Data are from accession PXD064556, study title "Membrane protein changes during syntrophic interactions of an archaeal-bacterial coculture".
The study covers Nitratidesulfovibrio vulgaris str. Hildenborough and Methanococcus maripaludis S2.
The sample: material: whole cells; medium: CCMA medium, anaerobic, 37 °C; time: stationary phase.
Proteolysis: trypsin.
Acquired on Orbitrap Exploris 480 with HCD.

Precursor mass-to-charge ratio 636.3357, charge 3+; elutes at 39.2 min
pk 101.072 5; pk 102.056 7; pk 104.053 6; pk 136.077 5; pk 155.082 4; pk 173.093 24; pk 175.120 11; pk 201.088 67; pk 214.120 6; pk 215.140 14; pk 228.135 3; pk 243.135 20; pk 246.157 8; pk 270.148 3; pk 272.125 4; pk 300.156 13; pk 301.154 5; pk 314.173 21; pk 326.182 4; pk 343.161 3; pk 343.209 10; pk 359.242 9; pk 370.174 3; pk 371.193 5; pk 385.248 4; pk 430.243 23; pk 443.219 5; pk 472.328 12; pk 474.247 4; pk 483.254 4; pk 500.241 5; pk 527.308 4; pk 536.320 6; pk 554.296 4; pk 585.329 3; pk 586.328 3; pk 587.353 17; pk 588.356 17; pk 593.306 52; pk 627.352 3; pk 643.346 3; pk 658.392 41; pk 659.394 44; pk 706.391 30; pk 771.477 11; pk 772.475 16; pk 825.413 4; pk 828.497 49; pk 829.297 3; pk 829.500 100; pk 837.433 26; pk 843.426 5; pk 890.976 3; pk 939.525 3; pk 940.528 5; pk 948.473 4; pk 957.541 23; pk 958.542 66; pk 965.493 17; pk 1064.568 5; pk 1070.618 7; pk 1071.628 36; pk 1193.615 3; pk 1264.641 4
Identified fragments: 101.07 = imm. Q, 102.06 = imm. E, 104.05 = imm. M, 136.08 = imm. Y, 175.12 = y1, 214.12 = b3, 246.16 = y2, 272.13 = int. AAE, 300.16 = int. AEV, 301.15 = b4, 326.18 = y3-NH3, 343.16 = int. AAAE, 343.21 = y3, 370.17 = b5-H2O, 371.19 = int. AAEV, 430.24 = y4, 474.25 = y8-H2O++, 483.25 = y8++, 554.30 = b7-H2O, 593.31 = y5, 643.35 = b8, 706.39 = y6, 825.41 = b10-H2O, 837.43 = y7, 843.43 = b10, 948.47 = y8-NH3, 965.49 = y8, 1064.57 = y9, 1193.62 = y10, 1264.64 = y11
Peptide call: GGVSSIAAAEVQMLYSPAR
ID confidence: very strong
Could also be: n/a
Backbone bonds with an ion: 13 of 18
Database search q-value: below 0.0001
Precursor neutral mass: 1905.985 Da
Residues whose order the peaks leave open: G1-V3, S5-A8
Likely interfering peptide: AELEGLADILAR [z=2] - 201.09 = b2, 314.17 = b3, 359.24 = y3, 443.22 = b4, 472.33 = y4, 500.24 = b5, 587.35 = y5, 658.39 = y6, 771.48 = y7, 828.50 = y8, 957.54 = y9